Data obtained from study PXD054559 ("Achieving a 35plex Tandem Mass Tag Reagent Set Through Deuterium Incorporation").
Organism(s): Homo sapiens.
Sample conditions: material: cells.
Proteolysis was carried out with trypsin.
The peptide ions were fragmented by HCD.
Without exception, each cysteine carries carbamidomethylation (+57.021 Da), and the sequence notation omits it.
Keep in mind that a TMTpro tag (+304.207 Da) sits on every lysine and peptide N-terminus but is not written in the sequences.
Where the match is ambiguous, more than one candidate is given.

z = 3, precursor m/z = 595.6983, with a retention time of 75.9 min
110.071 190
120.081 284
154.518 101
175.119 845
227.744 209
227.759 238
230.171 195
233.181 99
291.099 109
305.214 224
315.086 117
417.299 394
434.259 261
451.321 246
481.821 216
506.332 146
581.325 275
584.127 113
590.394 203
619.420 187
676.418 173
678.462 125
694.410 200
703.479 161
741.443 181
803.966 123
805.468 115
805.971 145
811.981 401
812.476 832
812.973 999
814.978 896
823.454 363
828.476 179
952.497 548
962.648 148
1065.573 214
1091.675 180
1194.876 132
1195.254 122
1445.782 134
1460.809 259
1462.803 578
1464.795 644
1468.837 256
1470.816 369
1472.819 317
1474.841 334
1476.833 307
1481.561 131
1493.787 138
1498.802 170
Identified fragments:
- y1, 175.12
- y4++, 417.30
- y5++, 481.82
- y6, 1091.68
- y8++, 676.42
- b1, 434.26
- b2, 581.33
- b3, 694.41
- b4, 823.45
- b5, 952.50
- b6, 1065.57
- y2-NH3, 590.39
- y3-NH3, 703.48
- immonium F, 120.08
- intact tag, 305.21
Match: EFLEEIIKR
How sure: very high
Runners-up: -
Molecular formula: C70[13C]14H139N15[15N]4O22
Calculated mass: 1784.0693 Da
Share of listed intensity explained: 31%
Organism: Homo sapiens